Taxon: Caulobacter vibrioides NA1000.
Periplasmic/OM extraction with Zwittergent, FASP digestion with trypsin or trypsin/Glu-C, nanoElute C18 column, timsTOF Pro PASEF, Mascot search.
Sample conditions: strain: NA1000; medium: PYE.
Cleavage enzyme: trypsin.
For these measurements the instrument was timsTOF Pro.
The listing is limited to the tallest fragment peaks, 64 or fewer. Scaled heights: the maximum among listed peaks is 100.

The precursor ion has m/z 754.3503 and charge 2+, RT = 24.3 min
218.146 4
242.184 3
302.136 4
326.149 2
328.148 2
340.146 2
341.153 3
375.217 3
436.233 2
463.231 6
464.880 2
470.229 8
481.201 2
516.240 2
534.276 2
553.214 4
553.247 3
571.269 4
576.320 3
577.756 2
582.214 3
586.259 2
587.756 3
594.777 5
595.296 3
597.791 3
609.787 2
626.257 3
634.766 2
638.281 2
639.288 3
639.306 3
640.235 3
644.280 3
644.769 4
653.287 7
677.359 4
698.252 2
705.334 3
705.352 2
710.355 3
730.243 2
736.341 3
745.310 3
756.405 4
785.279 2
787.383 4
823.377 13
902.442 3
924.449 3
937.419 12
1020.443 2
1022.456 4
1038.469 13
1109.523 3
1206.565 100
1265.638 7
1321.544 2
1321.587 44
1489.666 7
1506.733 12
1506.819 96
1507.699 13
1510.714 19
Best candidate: SVDPATNSC(cam)LNMAK
Match probability: 99%
Mods: carbamidomethylation on C9
Error: +3.6 ppm
Matched intensity: 44%
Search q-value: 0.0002
Protein: Uncharacterized protein (CCNA_00519, A0A0H3C615)
Protein positions: 268-281
Protein's organism: Caulobacter vibrioides
Precursor neutral mass: 1506.686 Da
Cleavage: one end was not made by the enzyme
Residues whose order the peaks leave open: S1-V2, N11-M12, A13-K14
Peaks accounted for: 218.146 (y2), 302.136 (b3), 463.231 (y4), 470.229 (b5), 571.269 (b6), 576.320 (y5), 594.777 (y11-H2O++), 736.341 (y6), 823.377 (y7), 937.419 (y8), 1020.443 (y9-H2O), 1038.469 (y9), 1109.523 (y10), 1206.565 (y11), 1321.587 (y12)